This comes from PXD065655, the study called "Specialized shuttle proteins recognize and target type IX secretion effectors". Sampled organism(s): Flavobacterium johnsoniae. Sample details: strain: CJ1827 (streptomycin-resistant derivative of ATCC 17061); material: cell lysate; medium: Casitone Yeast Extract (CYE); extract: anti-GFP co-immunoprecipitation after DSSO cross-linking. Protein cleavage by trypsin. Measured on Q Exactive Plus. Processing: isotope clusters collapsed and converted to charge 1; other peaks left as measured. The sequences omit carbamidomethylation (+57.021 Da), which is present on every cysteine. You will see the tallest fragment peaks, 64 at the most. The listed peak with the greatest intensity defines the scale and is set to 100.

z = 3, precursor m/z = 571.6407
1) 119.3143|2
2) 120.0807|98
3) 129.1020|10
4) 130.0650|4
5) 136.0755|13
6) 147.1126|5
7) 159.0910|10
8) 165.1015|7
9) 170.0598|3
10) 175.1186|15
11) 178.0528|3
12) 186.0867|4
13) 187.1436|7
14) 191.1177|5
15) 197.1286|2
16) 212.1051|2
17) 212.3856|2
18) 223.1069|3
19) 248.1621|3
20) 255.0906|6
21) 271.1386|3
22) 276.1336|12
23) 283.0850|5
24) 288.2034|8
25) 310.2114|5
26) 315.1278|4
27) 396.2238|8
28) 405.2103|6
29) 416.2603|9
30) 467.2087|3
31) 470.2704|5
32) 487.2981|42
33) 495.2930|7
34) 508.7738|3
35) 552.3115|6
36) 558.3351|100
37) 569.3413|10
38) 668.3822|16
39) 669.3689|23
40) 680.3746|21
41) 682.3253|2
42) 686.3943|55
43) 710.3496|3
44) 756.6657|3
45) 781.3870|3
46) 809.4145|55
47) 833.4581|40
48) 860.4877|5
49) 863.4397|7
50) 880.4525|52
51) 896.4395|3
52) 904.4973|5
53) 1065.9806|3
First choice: VPIGQGQEAFQAAQLR
Certainty: confident
Could also be: -
Theoretical neutral mass: 1711.9006 Da | Precursor mass error: -0.2 ppm | Share of listed intensity explained: 79% | Backbone bonds with an ion: 13 of 15 | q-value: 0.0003
Ions assigned:
1) 119.3143|2 "none"
2) 120.0807|98 "imm F"
3) 129.1020|10 "none"
4) 130.0650|4 "none"
5) 136.0755|13 "none"
6) 147.1126|5 "none"
7) 159.0910|10 "none"
8) 165.1015|7 "none"
9) 170.0598|3 "none"
10) 175.1186|15 "y1"
11) 178.0528|3 "none"
12) 186.0867|4 "GQ internal"
13) 187.1436|7 "none"
14) 191.1177|5 "none"
15) 197.1286|2 "b2"
16) 212.1051|2 "none"
17) 212.3856|2 "none"
18) 223.1069|3 "none"
19) 248.1621|3 "none"
20) 255.0906|6 "none"
21) 271.1386|3 "QAA internal"
22) 276.1336|12 "FQ internal"
23) 283.0850|5 "none"
24) 288.2034|8 "y2"
25) 310.2114|5 "b3"
26) 315.1278|4 "GQE internal"
27) 396.2238|8 "PIGQ internal"
28) 405.2103|6 "none"
29) 416.2603|9 "y3"
30) 467.2087|3 "none"
31) 470.2704|5 "y4-NH3"
32) 487.2981|42 "y4"
33) 495.2930|7 "b5"
34) 508.7738|3 "none"
35) 552.3115|6 "b6"
36) 558.3351|100 "y5"
37) 569.3413|10 "none"
38) 668.3822|16 "none"
39) 669.3689|23 "y6-NH3"
40) 680.3746|21 "b7"
41) 682.3253|2 "none"
42) 686.3943|55 "y6"
43) 710.3496|3 "none"
44) 756.6657|3 "none"
45) 781.3870|3 "none"
46) 809.4145|55 "b8"
47) 833.4581|40 "y7"
48) 860.4877|5 "none"
49) 863.4397|7 "none"
50) 880.4525|52 "b9"
51) 896.4395|3 "none"
52) 904.4973|5 "y8"
53) 1065.9806|3 "none"